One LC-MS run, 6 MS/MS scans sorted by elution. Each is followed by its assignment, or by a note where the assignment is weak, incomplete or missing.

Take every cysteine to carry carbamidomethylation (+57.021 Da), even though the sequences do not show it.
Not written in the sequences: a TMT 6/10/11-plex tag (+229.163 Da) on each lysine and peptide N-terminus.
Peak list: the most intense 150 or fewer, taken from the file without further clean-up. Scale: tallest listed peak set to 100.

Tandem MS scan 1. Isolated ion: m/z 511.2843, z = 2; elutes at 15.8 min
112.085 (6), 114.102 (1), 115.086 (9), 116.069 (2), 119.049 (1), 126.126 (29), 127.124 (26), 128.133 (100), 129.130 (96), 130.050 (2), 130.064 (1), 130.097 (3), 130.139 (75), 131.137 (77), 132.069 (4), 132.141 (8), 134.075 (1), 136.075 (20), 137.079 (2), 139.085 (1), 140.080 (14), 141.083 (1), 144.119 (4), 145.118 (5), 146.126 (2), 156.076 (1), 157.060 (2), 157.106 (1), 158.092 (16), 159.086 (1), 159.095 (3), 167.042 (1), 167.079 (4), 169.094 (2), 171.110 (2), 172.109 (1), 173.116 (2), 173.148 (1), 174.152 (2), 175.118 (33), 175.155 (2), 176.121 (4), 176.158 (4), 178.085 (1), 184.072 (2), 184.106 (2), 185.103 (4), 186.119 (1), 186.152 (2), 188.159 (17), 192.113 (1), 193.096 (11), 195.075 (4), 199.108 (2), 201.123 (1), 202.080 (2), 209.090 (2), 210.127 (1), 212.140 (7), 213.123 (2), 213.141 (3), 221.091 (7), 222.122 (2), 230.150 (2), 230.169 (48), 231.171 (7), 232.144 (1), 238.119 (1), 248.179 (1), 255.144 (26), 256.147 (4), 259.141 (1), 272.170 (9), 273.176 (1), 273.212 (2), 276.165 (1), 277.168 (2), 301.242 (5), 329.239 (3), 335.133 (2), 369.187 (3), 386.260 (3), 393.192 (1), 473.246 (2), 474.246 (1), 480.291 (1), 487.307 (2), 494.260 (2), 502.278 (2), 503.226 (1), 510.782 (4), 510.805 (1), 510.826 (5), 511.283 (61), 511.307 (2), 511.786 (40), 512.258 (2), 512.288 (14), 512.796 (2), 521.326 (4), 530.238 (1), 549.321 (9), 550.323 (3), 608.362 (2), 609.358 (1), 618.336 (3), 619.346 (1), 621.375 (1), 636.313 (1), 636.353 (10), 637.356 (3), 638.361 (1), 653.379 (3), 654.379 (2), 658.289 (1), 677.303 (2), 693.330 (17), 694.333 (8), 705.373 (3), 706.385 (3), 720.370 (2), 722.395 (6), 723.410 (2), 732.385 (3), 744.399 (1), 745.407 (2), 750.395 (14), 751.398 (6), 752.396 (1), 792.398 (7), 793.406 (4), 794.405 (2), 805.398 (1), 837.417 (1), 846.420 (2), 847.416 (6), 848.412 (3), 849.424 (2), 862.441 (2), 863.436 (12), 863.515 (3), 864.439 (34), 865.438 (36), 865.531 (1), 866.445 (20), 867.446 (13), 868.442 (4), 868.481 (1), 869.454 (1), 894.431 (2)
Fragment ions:
  175.118 y1
  272.170 y2
  473.246 y4
  636.313 y5
  693.330 y6
  329.239 b1
  386.260 b2
  549.321 b3
  636.353 b4
  750.395 b5
  158.092 y1-17
  255.144 y2-17
  369.187 y3-17
  618.336 b4-18
  732.385 b5-18
  301.242 a1
  521.326 a3
  608.362 a4
  502.278 precursor-18^2+
  511.283 precursor^2+
  112.085 Imm-R-17
  136.075 Imm-Y
  230.169 cleaved tag
  126.126 reporter ion
  127.124 reporter ion
  128.133 reporter ion
  129.130 reporter ion
  130.139 reporter ion
  131.137 reporter ion
  132.141 reporter ion 13C
  137.079 Imm-Y 13C
  159.095 y1-17 13C
  176.121 y1 13C
  231.171 cleaved tag 13C
  256.147 y2-17 13C
  273.176 y2 13C
  474.246 y4 13C
  511.786 precursor^2+ 13C
  512.288 precursor^2+ 13C2
  550.323 b3 13C
  637.356 b4 13C
  638.361 b4 13C2
  694.333 y6 13C
  751.398 b5 13C
  752.396 b5 13C2
Call: VGYSNPR
Assignment confidence: 0.98
Lower-ranked matches: none

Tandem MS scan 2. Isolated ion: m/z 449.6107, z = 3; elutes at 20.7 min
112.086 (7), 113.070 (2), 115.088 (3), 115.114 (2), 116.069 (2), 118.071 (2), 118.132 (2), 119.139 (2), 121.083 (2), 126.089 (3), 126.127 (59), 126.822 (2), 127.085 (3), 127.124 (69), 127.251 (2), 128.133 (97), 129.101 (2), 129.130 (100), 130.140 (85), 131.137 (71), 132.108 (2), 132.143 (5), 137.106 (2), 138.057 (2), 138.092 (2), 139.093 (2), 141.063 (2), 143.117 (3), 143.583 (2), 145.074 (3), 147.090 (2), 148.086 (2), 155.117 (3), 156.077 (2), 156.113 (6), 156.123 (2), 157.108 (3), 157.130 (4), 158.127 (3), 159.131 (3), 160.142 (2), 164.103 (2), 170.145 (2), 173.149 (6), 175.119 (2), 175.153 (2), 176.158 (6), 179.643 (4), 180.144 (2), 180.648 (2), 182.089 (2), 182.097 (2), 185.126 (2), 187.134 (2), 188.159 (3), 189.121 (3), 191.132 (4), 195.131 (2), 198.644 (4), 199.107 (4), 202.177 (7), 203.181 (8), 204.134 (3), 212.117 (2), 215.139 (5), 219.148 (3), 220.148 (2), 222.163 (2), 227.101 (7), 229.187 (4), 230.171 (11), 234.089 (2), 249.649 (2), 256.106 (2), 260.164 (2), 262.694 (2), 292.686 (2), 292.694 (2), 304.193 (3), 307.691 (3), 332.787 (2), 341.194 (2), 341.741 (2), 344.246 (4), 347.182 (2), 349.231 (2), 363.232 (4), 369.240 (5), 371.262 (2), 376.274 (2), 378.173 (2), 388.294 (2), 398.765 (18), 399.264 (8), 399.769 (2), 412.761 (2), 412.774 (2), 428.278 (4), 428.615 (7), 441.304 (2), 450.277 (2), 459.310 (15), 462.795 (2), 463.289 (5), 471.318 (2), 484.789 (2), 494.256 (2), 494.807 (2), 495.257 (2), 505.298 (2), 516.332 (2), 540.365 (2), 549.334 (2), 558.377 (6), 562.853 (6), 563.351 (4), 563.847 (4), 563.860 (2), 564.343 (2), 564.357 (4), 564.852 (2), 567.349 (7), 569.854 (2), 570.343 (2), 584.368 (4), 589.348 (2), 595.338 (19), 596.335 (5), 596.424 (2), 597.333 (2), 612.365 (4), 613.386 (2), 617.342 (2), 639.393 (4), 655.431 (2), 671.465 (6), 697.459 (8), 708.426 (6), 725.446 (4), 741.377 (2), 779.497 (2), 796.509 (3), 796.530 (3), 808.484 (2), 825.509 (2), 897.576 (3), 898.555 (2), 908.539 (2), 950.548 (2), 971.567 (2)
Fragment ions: no assignments
Call: no confident match

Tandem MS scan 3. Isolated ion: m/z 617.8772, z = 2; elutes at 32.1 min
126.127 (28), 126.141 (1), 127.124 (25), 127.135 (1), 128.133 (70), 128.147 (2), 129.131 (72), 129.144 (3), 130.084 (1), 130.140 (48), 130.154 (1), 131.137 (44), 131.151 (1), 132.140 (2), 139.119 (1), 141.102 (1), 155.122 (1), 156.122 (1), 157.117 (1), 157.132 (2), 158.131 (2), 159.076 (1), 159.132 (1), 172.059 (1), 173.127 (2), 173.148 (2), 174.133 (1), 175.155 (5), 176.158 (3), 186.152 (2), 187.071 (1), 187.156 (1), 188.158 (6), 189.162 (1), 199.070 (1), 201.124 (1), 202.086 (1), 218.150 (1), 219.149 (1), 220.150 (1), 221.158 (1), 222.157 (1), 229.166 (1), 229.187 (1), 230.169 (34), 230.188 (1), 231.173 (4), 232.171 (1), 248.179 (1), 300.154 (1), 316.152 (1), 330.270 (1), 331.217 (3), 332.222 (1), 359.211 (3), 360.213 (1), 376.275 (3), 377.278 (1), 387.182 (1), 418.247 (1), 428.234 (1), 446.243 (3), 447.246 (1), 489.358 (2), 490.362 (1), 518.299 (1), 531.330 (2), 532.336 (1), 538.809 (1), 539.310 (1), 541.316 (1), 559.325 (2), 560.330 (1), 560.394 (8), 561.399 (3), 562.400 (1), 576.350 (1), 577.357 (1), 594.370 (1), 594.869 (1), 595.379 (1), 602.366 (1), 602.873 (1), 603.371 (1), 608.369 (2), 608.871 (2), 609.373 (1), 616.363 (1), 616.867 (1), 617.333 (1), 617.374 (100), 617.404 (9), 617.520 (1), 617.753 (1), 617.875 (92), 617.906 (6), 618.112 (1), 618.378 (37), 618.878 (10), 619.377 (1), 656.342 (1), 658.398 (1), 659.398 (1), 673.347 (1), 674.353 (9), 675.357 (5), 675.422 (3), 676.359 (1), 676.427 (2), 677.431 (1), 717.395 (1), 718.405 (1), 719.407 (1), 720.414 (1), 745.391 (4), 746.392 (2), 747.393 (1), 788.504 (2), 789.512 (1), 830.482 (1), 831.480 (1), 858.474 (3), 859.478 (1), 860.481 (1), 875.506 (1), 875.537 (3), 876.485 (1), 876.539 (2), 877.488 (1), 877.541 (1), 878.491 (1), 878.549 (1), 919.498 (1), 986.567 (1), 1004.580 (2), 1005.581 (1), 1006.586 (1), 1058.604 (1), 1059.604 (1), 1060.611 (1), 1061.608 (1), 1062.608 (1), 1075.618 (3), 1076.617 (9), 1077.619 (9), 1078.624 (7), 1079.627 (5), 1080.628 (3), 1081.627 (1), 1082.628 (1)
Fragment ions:
  376.275 y1
  489.358 y2
  560.394 y3
  675.422 y4
  788.504 y5
  875.537 y6
  359.211 b1
  446.243 b2
  559.325 b3
  674.353 b4
  745.391 b5
  858.474 b6
  658.398 y4-17
  428.234 b2-18
  541.316 b3-18
  656.342 b4-18
  331.217 a1
  418.247 a2
  531.330 a3
  717.395 a5
  830.482 a6
  608.369 precursor-18^2+
  617.374 precursor^2+
  300.154 internal IDA
  316.152 internal SID
  230.169 cleaved tag
  126.127 reporter ion
  127.124 reporter ion
  127.135 reporter ion
  128.133 reporter ion
  129.131 reporter ion
  129.144 reporter ion
  130.140 reporter ion
  131.137 reporter ion
  131.151 reporter ion
  132.140 reporter ion 13C
  231.173 cleaved tag 13C
  332.222 a1 13C
  360.213 b1 13C
  377.278 y1 13C
  447.246 b2 13C
  490.362 y2 13C
  532.336 a3 13C
  560.330 b3 13C
  561.399 y3 13C
  562.400 y3 13C2
  608.871 precursor-18^2+ 13C
  609.373 precursor-18^2+ 13C2
  659.398 y4-17 13C
  675.357 b4 13C
  676.359 b4 13C2
  676.427 y4 13C
  677.431 y4 13C2
  746.392 b5 13C
  747.393 b5 13C2
  789.512 y5 13C
  831.480 a6 13C
  859.478 b6 13C
  860.481 b6 13C2
  876.539 y6 13C
  877.541 y6 13C2
  878.549 y6 13C3
Call: ESIDALK at M+1
Assignment confidence: 0.99
Lower-ranked matches: none

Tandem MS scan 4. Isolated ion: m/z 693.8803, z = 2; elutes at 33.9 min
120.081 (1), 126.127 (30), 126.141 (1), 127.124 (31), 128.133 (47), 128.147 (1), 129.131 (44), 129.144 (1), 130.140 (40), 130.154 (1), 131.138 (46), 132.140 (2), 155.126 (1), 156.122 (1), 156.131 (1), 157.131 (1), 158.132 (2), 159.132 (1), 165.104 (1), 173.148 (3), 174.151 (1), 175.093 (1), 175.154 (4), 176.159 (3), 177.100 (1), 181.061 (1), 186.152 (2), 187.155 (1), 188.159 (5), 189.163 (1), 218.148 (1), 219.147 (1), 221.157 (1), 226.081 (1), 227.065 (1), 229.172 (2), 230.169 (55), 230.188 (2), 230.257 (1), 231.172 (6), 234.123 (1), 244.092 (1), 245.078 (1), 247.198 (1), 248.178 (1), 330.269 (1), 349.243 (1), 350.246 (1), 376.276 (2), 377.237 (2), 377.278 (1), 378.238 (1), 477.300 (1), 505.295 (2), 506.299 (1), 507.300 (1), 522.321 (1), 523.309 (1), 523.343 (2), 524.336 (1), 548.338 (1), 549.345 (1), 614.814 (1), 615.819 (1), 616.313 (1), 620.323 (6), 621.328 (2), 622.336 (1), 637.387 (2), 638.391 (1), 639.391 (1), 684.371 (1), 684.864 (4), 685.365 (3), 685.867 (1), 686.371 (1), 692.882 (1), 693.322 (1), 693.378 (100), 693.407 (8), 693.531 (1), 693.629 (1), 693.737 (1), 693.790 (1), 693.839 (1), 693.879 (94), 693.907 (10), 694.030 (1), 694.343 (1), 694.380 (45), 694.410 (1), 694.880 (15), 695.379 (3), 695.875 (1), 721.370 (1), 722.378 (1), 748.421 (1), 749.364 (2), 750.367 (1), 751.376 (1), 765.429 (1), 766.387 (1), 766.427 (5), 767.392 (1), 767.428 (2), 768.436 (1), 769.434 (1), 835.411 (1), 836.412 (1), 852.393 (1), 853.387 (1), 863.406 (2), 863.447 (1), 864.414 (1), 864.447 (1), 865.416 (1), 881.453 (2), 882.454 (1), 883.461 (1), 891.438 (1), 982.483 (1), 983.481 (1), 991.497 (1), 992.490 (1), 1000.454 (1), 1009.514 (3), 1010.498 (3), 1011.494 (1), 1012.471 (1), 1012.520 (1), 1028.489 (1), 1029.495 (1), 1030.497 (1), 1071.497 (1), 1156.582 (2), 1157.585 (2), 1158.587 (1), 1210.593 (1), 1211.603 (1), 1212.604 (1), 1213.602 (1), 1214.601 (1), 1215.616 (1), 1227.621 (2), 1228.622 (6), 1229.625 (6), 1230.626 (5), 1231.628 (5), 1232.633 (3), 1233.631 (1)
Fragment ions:
  376.276 y1
  523.343 y2
  637.387 y3
  766.427 y4
  881.453 y5
  1009.514 y6
  377.237 b1
  505.295 b2
  620.323 b3
  749.364 b4
  863.406 b5
  748.421 y4-18
  863.447 y5-18
  991.497 y6-18
  992.490 y6-17
  349.243 a1
  477.300 a2
  721.370 a4
  835.411 a5
  684.371 precursor-18^2+
  684.864 precursor-17^2+
  693.378 precursor^2+
  120.081 Imm-F
  230.169 cleaved tag
  126.127 reporter ion
  127.124 reporter ion
  128.133 reporter ion
  129.131 reporter ion
  129.144 reporter ion
  130.140 reporter ion
  131.138 reporter ion
  132.140 reporter ion 13C
  231.172 cleaved tag 13C
  350.246 a1 13C
  377.278 y1 13C
  378.238 b1 13C
  506.299 b2 13C
  507.300 b2 13C2
  621.328 b3 13C
  622.336 b3 13C2
  638.391 y3 13C
  639.391 y3 13C2
  685.365 precursor-17^2+ 13C
  685.867 precursor-17^2+ 13C2
  686.371 precursor-17^2+ 13C3
  722.378 a4 13C
  750.367 b4 13C
  751.376 b4 13C2
  767.428 y4 13C
  768.436 y4 13C2
  769.434 y4 13C3
  836.412 a5 13C
  864.414 b5 13C
  864.447 y5-18 13C
  865.416 b5 13C2
  882.454 y5 13C
  883.461 y5 13C2
Call: FQDENFK at M+1
Assignment confidence: 0.99
Lower-ranked matches: none

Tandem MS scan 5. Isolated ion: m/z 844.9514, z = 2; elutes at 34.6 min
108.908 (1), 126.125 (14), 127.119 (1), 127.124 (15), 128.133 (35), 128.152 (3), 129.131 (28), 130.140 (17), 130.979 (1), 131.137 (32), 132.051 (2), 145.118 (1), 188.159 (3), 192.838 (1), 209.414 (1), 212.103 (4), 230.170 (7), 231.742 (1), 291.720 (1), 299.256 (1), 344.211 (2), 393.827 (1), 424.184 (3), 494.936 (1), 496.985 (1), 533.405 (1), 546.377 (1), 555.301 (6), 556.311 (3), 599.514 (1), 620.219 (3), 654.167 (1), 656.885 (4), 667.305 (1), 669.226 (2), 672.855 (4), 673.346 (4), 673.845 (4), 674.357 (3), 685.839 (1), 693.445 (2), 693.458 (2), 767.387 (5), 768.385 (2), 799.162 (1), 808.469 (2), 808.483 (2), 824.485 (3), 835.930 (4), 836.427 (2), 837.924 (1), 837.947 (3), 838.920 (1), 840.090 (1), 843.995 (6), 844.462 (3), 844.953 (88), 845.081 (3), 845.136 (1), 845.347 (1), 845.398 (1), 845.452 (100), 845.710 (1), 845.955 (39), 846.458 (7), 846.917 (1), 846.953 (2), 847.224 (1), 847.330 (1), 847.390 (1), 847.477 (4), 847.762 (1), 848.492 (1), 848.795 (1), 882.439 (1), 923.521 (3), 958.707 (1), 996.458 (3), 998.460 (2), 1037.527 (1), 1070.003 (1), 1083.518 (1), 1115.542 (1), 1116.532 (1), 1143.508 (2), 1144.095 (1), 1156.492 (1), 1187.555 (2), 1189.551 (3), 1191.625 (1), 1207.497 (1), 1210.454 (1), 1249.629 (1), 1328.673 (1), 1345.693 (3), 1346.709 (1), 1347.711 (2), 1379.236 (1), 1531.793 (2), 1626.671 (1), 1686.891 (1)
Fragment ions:
  546.377 y3
  693.445 y4
  808.483 y5
  1037.527 y7
  1191.625 y9
  1345.693 y11
  673.346 y11^2+
  344.211 b1
  555.301 b4
  767.387 b6
  996.458 b8
  1143.508 b9
  1328.673 y11-17
  835.930 precursor-18^2+
  844.953 precursor^2+
  212.103 internal PGG
  230.170 cleaved tag
  126.125 reporter ion
  127.119 reporter ion
  127.124 reporter ion
  128.133 reporter ion
  129.131 reporter ion
  130.140 reporter ion
  131.137 reporter ion
  673.845 y11^2+ 13C
  768.385 b6 13C
  836.427 precursor-18^2+ 13C
Call: NPGGPDNDFGIK
Assignment confidence: 0.99
Lower-ranked matches: none

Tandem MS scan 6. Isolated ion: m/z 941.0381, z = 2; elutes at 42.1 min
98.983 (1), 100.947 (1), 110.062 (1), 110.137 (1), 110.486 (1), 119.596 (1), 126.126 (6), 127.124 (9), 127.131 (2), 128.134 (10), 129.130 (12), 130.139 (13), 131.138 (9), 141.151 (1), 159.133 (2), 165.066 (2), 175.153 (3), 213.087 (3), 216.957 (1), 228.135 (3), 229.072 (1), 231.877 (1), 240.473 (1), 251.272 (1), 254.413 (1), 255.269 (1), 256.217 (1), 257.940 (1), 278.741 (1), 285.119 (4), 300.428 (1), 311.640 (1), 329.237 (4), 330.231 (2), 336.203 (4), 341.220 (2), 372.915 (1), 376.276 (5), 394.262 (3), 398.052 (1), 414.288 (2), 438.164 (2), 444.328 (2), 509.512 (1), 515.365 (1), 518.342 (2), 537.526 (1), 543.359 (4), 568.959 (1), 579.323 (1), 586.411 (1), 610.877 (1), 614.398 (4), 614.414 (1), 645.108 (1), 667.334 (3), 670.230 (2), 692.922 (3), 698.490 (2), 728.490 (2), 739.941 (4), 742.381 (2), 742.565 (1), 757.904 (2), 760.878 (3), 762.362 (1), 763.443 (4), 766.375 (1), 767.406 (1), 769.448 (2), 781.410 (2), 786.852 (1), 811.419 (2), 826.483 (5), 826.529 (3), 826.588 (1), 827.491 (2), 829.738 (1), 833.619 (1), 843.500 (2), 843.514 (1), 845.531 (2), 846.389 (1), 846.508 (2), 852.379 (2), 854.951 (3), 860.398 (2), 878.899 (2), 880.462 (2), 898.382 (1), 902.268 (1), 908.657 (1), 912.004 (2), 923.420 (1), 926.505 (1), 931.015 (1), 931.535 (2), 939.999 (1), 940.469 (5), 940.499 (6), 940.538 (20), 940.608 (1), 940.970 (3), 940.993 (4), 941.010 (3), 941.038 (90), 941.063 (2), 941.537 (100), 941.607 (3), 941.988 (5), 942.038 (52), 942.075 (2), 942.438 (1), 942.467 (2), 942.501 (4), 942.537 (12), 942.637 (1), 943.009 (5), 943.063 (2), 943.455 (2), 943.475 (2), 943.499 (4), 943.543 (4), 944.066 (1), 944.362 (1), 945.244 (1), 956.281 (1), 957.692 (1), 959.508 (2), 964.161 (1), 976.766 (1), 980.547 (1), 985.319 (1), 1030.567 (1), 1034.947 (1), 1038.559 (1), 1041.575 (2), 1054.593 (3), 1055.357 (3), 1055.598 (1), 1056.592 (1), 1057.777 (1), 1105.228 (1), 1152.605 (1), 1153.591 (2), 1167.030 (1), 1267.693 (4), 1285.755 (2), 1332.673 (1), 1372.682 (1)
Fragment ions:
  376.276 y1
  518.342 y3
  728.490 y5
  843.514 y6
  1267.693 y10
  329.237 b1
  543.359 b3
  614.414 b4
  826.483 b6
  1038.559 b8
  1153.591 b9
  1152.605 y9-18
  515.365 a3
  586.411 a4
  941.038 precursor^2+
  126.126 reporter ion
  127.124 reporter ion
  127.131 reporter ion
  128.134 reporter ion
  129.130 reporter ion
  130.139 reporter ion
  131.138 reporter ion
  827.491 b6 13C
  941.537 precursor^2+ 13C
  942.038 precursor^2+ 13C2
Call: VLTAPDPDDPLAAK
Assignment confidence: 0.99
Lower-ranked matches: none

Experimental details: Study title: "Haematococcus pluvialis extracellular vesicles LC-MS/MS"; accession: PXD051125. The study profiles the proteins of extracellular vesicles isolated from the culture medium of the microalga Haematococcus pluvialis at three growth stages (green vegetative motile, green nonmotile, red nonmotile cyst), grown under high light and sodium acetate stress. Two biological replicates per stage were TMT-labelled, pooled, and fractionated by HPLC before LC-MS/MS. EVs isolated from culture medium; proteins extracted with an exosome protein kit, reduced with DTT, alkylated with iodoacetamide, trypsin digested, C18 desalted, TMT labelled, HPLC fractionated, LC-MS/MS, MaxQuant. The peptides result from digestion with trypsin.